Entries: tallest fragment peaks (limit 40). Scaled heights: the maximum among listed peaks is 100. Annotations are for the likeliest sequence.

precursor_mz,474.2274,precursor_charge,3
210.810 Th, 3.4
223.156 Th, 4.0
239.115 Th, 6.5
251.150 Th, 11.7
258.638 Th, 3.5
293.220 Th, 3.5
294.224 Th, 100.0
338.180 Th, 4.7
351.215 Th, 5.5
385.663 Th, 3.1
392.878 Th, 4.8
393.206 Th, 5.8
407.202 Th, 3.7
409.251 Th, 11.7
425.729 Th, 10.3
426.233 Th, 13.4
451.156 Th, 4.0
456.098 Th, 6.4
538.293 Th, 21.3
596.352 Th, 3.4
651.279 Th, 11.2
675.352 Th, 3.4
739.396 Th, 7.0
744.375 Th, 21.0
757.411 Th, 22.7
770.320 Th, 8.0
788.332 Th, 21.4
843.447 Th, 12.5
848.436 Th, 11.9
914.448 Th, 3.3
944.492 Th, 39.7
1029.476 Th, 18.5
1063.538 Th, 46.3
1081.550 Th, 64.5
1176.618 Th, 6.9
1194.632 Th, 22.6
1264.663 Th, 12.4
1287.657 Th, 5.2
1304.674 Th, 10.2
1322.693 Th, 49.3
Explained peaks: 294.22 y2 +IR[Label:13C(6)], 409.25 y3 +D, 538.29 y4 +E, 675.35 y5 +H, 338.18 y5^2+, 744.38 y6-98, 843.45 y7-98, 944.49 y8-98, 1081.55 y9-98, 1194.63 y10-98, 393.21 b8-98^2+, 914.45 b9-98, 1029.48 b10-98, 223.16 LH-28 internal, 239.12 HT internal, 251.15 LH internal
Call: GALHTVS[Phospho]HEDIR[Label:13C(6)]
Match confidence: 98%
Other possibilities: none
PTMs: phosphorylation on S7 and a heavy SILAC label on R12 | Chemical formula: C50[13C]6H92N19O22P | Calculated mass: 1419.6603 Da | Precursor error: +0.0 ppm | Bonds covered: 4 of 11 | Organism: Homo sapiens

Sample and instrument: The sample material stems from Homo sapiens. Proteins were digested with trypsin. MS/MS acquired on Q Exactive HF-X. Fragment peaks have been charge-reduced to 1+ wherever their charge could be determined.